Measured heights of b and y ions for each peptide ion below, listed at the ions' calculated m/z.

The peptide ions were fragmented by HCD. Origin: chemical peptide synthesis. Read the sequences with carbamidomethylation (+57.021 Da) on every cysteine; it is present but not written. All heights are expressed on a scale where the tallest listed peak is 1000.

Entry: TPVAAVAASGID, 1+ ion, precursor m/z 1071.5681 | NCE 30
    199.108  90 "b2"
    247.129  70 "y2"
    298.176  190 "b3"
    369.213  370 "b4"
    440.250  1000 "b5"
    539.319  850 "b6"
    610.356  670 "b7"
    681.393  300 "b8"
    938.531  130 "b11"

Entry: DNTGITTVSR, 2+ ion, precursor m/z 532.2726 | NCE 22
    175.119  30 "y1"
    230.077  400 "b2"
    262.151  120 "y2"
    331.125  210 "b3"
    361.219  80 "y3"
    388.146  180 "b4"
    417.738  110 "y8^2+"
    462.267  200 "y4"
    474.759  10 "y9^2+"
    501.230  200 "b5"
    563.315  1000 "y5"
    602.278  30 "b6"
    676.399  160 "y6"
    733.420  490 "y7"
    834.468  270 "y8"

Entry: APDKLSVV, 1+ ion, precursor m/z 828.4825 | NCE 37
    169.097  686 "b2"
    284.124  744 "b3"
    412.219  802 "b4"
    525.303  1000 "b5"
    545.366  105 "y5"
    612.335  430 "b6"
    711.404  186 "b7"

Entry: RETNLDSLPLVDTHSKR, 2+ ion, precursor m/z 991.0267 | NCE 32
    175.119  385 "y1"
    628.353  1000 "y5"
    729.353  923 "b6"
    903.971  77 "b16^2+"
    929.469  154 "b8"
    1052.585  154 "y9"
    1252.701  539 "y11"
    1353.701  539 "b12"

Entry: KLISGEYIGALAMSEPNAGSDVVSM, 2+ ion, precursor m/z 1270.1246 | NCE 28
    237.090  70 "y2"
    336.159  70 "y3"
    355.270  90 "b3"
    442.302  40 "b4"
    550.254  50 "y5"
    628.366  120 "b6"
    765.345  90 "y8"
    791.430  260 "b7"
    904.514  620 "b8"
    923.474  190 "b18^2+"
    961.535  80 "b9"
    976.440  1000 "y10"
    1032.572  290 "b10"
    1053.015  210 "b21^2+"
    1102.549  170 "b22^2+"
    1105.483  120 "y11"
    1145.656  490 "b11"
    1152.083  140 "b23^2+"
    1192.515  80 "y12"
    1216.694  440 "b12"
    1323.556  40 "y13"
    1347.734  280 "b13"
    1394.593  40 "y14"
    1434.766  130 "b14"
    1563.809  170 "b15"

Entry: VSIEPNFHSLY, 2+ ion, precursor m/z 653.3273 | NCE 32
    182.081  120 "y1"
    187.108  310 "b2"
    295.165  30 "y2"
    300.192  70 "b3"
    429.234  80 "b4"
    439.214  230 "y7^2+"
    519.256  290 "y4"
    666.325  110 "y5"
    780.367  70 "y6"
    877.420  1000 "y7"
    1006.463  150 "y8"
    1011.489  10 "b9"
    1119.547  70 "y9"
    1206.579  110 "y10"

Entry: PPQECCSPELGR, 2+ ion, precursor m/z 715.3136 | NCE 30
    175.119  60 "y1"
    195.113  40 "b2"
    232.140  70 "y2"
    323.171  60 "b3"
    345.224  140 "y3"
    452.214  70 "b4"
    474.267  10 "y4"
    571.320  160 "y5"
    612.245  30 "b5"
    618.261  60 "y10^2+"
    658.352  60 "y6"
    666.787  1000 "y11^2+"
    772.275  20 "b6"
    818.383  120 "y7"
    859.307  40 "b7"
    978.413  200 "y8"
    1085.403  110 "b9"
    1107.456  280 "y9"
    1198.487  20 "b10"
    1235.514  130 "y10"
    1255.508  20 "b11"
    1332.567  130 "y11"

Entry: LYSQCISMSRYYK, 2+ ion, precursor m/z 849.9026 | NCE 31
    147.113  140 "y1"
    277.155  390 "b2"
    310.176  50 "y2"
    364.187  70 "b3"
    473.239  50 "y3"
    604.284  50 "y9^2+"
    652.276  50 "b5"
    668.313  150 "y10^2+"
    711.829  590 "y11^2+"
    716.373  230 "y5"
    793.361  260 "y12^2+"
    847.413  160 "y6"
    934.445  1000 "y7"
    1047.529  430 "y8"
    1207.560  520 "y9"
    1335.618  70 "y10"
    1422.650  350 "y11"

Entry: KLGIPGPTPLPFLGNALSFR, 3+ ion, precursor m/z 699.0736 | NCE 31
    175.119  80 "y1"
    242.186  20 "b2"
    299.208  10 "b3"
    322.187  40 "y2"
    382.737  30 "b8^2+"
    409.219  160 "y3"
    412.292  240 "b4"
    431.263  40 "b9^2+"
    439.248  10 "y8^2+"
    487.805  20 "b10^2+"
    509.345  100 "b5"
    522.303  220 "y4"
    536.332  50 "b11^2+"
    561.309  390 "y10^2+"
    566.366  90 "b6"
    593.341  130 "y5"
    609.866  20 "b12^2+"
    707.383  220 "y6"
    764.405  1000 "y7"
    787.459  40 "b16^2+"
    842.464  40 "y16^2+"
    861.519  60 "b9"
    877.489  490 "y8"
    974.603  550 "b10"
    1024.557  200 "y9"
    1121.610  690 "y10"
    1218.724  140 "b12"
    1234.694  30 "y11"
    1331.747  60 "y12"

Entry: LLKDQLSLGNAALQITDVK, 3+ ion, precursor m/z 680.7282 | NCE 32
    147.113  250 "y1"
    227.175  220 "b2"
    246.181  610 "y2"
    352.203  30 "y6^2+"
    355.270  20 "b3"
    361.208  270 "y3"
    399.740  70 "b7^2+"
    408.745  60 "y7^2+"
    456.282  40 "b8^2+"
    462.256  630 "y4"
    484.792  40 "b9^2+"
    536.803  10 "y10^2+"
    541.814  130 "b10^2+"
    575.340  680 "y5"
    577.332  350 "b11^2+"
    598.356  200 "b5"
    612.851  50 "b12^2+"
    669.393  60 "b13^2+"
    703.398  750 "y6"
    711.440  230 "b6"
    733.422  10 "b14^2+"
    798.472  310 "b7"
    816.483  1000 "y7"
    887.520  830 "y8"
    907.505  60 "y17^2+"
    911.556  90 "b8"
    947.536  10 "b18^2+"
    958.557  270 "y9"
    964.047  10 "y18^2+"
    968.578  130 "b9"
    1072.600  130 "y10"
    1082.620  70 "b10"
    1129.621  270 "y11"
    1153.658  40 "b11"
    1224.695  80 "b12"
    1242.705  30 "y12"
    1329.737  30 "y13"
    1337.779  20 "b13"

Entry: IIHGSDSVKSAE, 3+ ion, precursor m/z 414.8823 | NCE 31
    148.060  1000 "y1"
    219.098  40 "y2"
    227.175  60 "b2"
    267.150  50 "y5^2+"
    312.161  80 "b6^2+"
    364.234  210 "b3"
    421.256  50 "b4"
    434.225  680 "y4"
    508.288  70 "b5"
    508.736  150 "y10^2+"
    512.775  40 "b10^2+"
    533.293  290 "y5"
    548.293  40 "b11^2+"
    565.278  70 "y11^2+"
    620.325  90 "y6"
    623.315  160 "b6"
    710.347  220 "b7"
    809.415  100 "b8"
    879.405  70 "y9"

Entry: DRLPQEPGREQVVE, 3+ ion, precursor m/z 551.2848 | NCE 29
    148.060  520 "y1"
    247.129  220 "y2"
    272.135  20 "b2"
    305.669  40 "b5^2+"
    370.190  70 "b6^2+"
    385.219  80 "b3"
    457.241  70 "y8^2+"
    589.799  30 "b10^2+"
    610.331  80 "b5"
    653.829  580 "b11^2+"
    703.363  1000 "b12^2+"
    752.897  470 "b13^2+"
    913.474  70 "y8"

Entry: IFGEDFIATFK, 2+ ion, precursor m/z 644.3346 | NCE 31
    147.113  40 "y1"
    261.160  260 "b2"
    294.181  80 "y2"
    318.181  70 "b3"
    395.229  170 "y3"
    447.224  30 "b4"
    466.266  250 "y4"
    562.251  40 "b5"
    579.350  100 "y5"
    587.793  40 "y10^2+"
    709.319  20 "b6"
    726.419  120 "y6"
    841.445  170 "y7"
    970.488  90 "y8"
    1027.510  1000 "y9"
    1174.578  330 "y10"